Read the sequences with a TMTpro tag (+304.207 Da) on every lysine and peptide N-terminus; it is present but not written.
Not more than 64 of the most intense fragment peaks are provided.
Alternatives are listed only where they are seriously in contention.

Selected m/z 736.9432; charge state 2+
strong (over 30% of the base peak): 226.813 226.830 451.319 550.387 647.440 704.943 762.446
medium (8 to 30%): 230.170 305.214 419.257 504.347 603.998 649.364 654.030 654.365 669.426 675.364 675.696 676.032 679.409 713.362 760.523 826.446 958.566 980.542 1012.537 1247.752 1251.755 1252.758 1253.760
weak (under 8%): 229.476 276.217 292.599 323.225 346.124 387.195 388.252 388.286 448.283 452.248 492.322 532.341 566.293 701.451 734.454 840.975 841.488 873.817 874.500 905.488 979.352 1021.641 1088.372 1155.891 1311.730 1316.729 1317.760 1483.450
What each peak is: 647.440 (y3); 704.943 (prec-64(2+)); 451.319 (y1); 762.446 (b4-64); 550.387 (y2); 649.364 (b3-64); 826.446 (b4); 713.362 (b3); 305.214 (whole tag); 760.523 (y4); 958.566 (b6-64); 452.248 (b1); 566.293 (b2); 905.488 (b5-18); 1021.641 (y6)
Candidates: {"M(+15.99)NFLPVK": "almost certain, 99%"}
Modifications: oxidation on M1
Chemical formula: C56[13C]14H115N11[15N]4O16S
Theoretical neutral mass: 1471.8718 Da
Precursor mass error: +0.0 ppm
Intensity explained: 49%
Residues whose order the peaks leave open: none

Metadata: Proteins were cut into peptides with trypsin. MS/MS acquired on Orbitrap Fusion Lumos.